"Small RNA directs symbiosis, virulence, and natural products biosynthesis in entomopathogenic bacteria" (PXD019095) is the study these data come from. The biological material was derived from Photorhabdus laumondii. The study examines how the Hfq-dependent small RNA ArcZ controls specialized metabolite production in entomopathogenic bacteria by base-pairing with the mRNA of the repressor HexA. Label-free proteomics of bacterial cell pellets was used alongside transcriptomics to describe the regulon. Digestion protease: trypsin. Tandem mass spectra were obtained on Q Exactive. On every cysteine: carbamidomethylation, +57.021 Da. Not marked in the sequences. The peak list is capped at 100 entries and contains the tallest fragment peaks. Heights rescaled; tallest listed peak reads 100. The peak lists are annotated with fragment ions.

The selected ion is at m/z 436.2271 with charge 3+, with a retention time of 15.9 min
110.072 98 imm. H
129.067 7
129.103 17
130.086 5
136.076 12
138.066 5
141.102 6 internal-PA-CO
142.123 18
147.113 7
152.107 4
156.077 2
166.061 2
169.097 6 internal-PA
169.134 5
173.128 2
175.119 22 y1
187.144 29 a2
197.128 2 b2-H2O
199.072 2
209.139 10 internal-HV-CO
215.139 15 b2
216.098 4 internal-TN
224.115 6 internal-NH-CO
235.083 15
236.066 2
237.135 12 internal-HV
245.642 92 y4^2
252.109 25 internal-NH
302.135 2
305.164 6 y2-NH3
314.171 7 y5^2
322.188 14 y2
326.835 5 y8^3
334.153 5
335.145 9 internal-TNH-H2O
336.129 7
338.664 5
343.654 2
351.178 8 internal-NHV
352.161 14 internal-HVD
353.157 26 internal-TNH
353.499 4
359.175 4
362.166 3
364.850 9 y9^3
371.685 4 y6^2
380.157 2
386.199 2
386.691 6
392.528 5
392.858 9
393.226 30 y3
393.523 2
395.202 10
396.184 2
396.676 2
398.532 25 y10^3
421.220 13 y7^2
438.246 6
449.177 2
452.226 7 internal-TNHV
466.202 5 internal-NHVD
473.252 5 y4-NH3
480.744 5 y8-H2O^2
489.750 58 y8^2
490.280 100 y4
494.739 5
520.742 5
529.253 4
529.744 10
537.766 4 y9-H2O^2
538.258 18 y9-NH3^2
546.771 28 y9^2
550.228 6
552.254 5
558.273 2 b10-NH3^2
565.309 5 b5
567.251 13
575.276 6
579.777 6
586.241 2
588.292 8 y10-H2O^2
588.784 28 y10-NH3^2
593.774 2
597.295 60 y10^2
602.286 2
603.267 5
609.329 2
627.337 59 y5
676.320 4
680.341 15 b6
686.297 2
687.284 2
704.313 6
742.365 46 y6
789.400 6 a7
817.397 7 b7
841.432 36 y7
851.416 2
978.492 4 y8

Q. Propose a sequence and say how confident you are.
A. ITNHVDHPAFR (prob. 99%)